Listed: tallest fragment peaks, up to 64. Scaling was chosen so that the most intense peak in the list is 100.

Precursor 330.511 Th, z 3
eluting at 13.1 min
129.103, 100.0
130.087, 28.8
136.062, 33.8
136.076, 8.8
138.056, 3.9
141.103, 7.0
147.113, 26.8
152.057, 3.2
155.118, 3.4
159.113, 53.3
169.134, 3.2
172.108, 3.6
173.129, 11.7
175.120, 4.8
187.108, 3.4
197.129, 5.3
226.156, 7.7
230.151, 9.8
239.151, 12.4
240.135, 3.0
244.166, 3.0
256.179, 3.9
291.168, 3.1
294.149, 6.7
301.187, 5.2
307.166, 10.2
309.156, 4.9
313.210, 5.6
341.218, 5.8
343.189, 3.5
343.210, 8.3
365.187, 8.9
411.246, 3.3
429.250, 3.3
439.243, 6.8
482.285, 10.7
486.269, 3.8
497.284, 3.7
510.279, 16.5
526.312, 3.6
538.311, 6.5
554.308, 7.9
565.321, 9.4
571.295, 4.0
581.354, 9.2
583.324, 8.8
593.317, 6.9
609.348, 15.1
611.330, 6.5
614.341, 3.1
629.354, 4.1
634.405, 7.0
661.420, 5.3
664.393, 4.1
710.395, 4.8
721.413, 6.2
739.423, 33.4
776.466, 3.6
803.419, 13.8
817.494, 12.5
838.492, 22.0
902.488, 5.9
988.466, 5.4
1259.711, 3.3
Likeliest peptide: SVRPGGAAM[+15.9949]K (0.99)
Bonds covered: 8 of 9 | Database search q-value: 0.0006 | From protein: Rho guanine nucleotide exchange factor 11 (ARHGEF11, O15085) | Residues: 71-80 | Protein's organism: Homo sapiens | Residues whose order the peaks leave open: P4-G5
Peak assignments: y1-H2O+ (129.103), y1-NH3+ (130.087), y1+ (147.113), a2+ (159.113), b3++ (172.108), b2+ (187.108), y2-CH4SO+ (230.151), y2+ (294.149), y3-CH4SO+ (301.187), b3+ (343.210), y3+ (365.187), y5-CH4SO+ (429.250), y6-CH4SO+ (486.269), b5+ (497.284), a6+ (526.312), b6+ (554.308), y7-CH4SO+ (583.324), y8-CH4SO+ (739.423), y8+ (803.419), y9-CH4SO+ (838.492), y9+ (902.488)

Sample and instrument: Species sampled: Homo sapiens. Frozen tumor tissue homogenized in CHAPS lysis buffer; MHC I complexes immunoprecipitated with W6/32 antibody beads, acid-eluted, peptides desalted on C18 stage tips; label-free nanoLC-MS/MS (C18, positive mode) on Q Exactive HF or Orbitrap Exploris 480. Sample details: material: lung tumor tissue; clinical group: non-small cell lung carcinoma; extract: MHC class I immunoprecipitation (W6/32), eluted peptides. No protease digestion was performed before the peptides were measured.